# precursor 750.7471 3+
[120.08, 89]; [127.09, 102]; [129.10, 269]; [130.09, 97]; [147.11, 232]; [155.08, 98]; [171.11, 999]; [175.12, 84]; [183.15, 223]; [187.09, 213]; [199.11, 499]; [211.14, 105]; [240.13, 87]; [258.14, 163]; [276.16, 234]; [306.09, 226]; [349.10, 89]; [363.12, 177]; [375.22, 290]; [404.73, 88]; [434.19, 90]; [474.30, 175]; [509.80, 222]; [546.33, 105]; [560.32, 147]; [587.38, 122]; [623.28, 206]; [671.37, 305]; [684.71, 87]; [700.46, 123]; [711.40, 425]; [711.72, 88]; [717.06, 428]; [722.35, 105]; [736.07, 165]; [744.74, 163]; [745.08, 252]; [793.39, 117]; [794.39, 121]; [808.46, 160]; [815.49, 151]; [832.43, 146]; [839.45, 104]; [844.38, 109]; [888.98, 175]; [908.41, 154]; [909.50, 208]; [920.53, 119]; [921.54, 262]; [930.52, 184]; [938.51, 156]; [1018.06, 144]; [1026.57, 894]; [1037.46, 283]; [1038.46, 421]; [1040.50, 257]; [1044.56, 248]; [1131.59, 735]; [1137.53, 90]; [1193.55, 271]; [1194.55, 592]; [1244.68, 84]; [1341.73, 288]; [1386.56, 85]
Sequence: TPPDKKLEPISNDDLLVVEK (high, 99%)
Mods: none
Elemental formula: C100H168N24O34
Calculated monoisotopic mass: 2249.2155 Da
Error: +1.8 ppm
Protein: Myoferlin (MYOF, Q9NZM1)
Position in protein: 548-567
Interpreted peaks:
171.11,a2
1026.57,y18(2+)
1131.59,y10
199.11,b2
717.06,y19(3+)
711.40,int(PDKKLE)
671.37,y12(2+)
375.22,y3
1341.73,y12
129.10,y1-18
745.08,precursor-17(3+)
1044.56,y9
276.16,y2
147.11,y1
183.15,int(PI-28)
909.50,b8
930.52,y8
888.98,b16(2+)
474.30,y4
258.14,y2-18
744.74,precursor-18(3+)
938.51,b17(2+)
815.49,y7
560.32,b10(2+)
832.43,b15(2+)
1018.06,y18-17(2+)
700.46,y6
587.38,y5
920.53,y16(2+)
211.14,int(PI)
130.09,y1-17
1244.68,y11

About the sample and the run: The sample material stems from Homo sapiens. Conditions of this sample: strain: HCC1937; material: cells; extract: HLA class I bound peptides (immunoprecipitation); method: Q Exactive. The spectra were recorded with HCD fragmentation.